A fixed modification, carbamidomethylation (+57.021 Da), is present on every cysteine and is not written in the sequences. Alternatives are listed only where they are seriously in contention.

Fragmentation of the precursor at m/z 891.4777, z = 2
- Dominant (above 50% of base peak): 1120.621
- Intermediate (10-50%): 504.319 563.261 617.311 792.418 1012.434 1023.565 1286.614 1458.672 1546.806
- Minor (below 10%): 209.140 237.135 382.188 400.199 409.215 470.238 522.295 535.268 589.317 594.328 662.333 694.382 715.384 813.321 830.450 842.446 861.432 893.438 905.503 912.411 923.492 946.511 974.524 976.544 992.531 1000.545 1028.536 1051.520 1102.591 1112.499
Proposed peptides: {"HVYYVPPQFFPFLK": "90%"}
Theoretical neutral mass: 1780.9341 Da
Matched intensity: 53%
Protein: Putative transmembrane protein (BN1205_025590, B6KJ93)
Taxon: Toxoplasma gondii
Precursor neutral mass: 1780.941 Da
Order taken from the database: H1-V2, P7-F10, P11-K14
Marked peaks: a2 at 209.140 | b2 at 237.135 | b3-18 at 382.188 | b3 at 400.199 | internal PPQF at 470.238 | y4 at 504.319 | a4 at 535.268 | b4 at 563.261 | internal PPQFF at 617.311 | b5 at 662.333 | y8 at 1023.565 | y9 at 1120.621

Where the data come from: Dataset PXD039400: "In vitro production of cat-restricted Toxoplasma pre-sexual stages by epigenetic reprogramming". The study's record names Homo sapiens and Toxoplasma gondii RH. Experimental condition: strain: RH AP2XII-1 mAID / AP2XI-2 mAID; material: infected human foreskin fibroblast cells; genotype: AP2XII-1 and AP2XI-2 conditional double knockdown (auxin-inducible degron); treatment: indole-3-acetic acid (AP2 depletion); time: 48 h; medium: DMEM with 10% fetal bovine serum. Enzyme used for proteolysis: trypsin. Measurements were performed with Q Exactive HF as the instrument.